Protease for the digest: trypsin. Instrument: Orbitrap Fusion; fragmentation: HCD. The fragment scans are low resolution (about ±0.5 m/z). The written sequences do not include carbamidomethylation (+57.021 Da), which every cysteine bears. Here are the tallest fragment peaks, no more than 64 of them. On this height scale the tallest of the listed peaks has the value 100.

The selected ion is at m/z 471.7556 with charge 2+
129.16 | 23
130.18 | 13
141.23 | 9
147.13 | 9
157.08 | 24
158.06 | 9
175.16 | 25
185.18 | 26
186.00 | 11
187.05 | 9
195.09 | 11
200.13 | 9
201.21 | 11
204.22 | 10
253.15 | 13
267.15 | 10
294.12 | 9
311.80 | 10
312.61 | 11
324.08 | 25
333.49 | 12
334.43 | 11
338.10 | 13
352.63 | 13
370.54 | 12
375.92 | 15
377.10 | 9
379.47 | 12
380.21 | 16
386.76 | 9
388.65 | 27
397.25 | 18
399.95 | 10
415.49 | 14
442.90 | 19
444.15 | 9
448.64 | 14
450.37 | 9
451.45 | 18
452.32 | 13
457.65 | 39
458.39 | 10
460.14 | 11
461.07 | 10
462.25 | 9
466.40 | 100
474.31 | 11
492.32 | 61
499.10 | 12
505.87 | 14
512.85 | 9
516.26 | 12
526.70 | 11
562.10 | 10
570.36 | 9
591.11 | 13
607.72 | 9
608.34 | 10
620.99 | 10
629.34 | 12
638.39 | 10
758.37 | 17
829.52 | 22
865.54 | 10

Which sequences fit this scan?
IAEHPTFK, 0.99

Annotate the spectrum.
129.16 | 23 [y1-H2O+]
130.18 | 13 [unknown]
141.23 | 9 [unknown]
147.13 | 9 [y1+]
157.08 | 24 [a2+]
158.06 | 9 [unknown]
175.16 | 25 [unknown]
185.18 | 26 [b2+]
186.00 | 11 [unknown]
187.05 | 9 [unknown]
195.09 | 11 [unknown]
200.13 | 9 [unknown]
201.21 | 11 [unknown]
204.22 | 10 [unknown]
253.15 | 13 [unknown]
267.15 | 10 [unknown]
294.12 | 9 [y2+]
311.80 | 10 [unknown]
312.61 | 11 [unknown]
324.08 | 25 [unknown]
333.49 | 12 [unknown]
334.43 | 11 [unknown]
338.10 | 13 [unknown]
352.63 | 13 [unknown]
370.54 | 12 [unknown]
375.92 | 15 [unknown]
377.10 | 9 [unknown]
379.47 | 12 [unknown]
380.21 | 16 [unknown]
386.76 | 9 [unknown]
388.65 | 27 [unknown]
397.25 | 18 [unknown]
399.95 | 10 [unknown]
415.49 | 14 [y7++]
442.90 | 19 [unknown]
444.15 | 9 [unknown]
448.64 | 14 [unknown]
450.37 | 9 [unknown]
451.45 | 18 [unknown]
452.32 | 13 [unknown]
457.65 | 39 [unknown]
458.39 | 10 [unknown]
460.14 | 11 [unknown]
461.07 | 10 [unknown]
462.25 | 9 [unknown]
466.40 | 100 [unknown]
474.31 | 11 [unknown]
492.32 | 61 [y4+]
499.10 | 12 [unknown]
505.87 | 14 [unknown]
512.85 | 9 [unknown]
516.26 | 12 [unknown]
526.70 | 11 [unknown]
562.10 | 10 [unknown]
570.36 | 9 [unknown]
591.11 | 13 [unknown]
607.72 | 9 [unknown]
608.34 | 10 [unknown]
620.99 | 10 [unknown]
629.34 | 12 [y5+]
638.39 | 10 [unknown]
758.37 | 17 [y6+]
829.52 | 22 [y7+]
865.54 | 10 [unknown]

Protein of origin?
DUF485 domain-containing protein (KEC54_14485, A0A2N9ARI5), residues 36 to 43 (shared; other genes: 1).

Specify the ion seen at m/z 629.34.
That's y5+ at m/z 629.34, in other words the last 5 residues (HPTFK), charge 1+.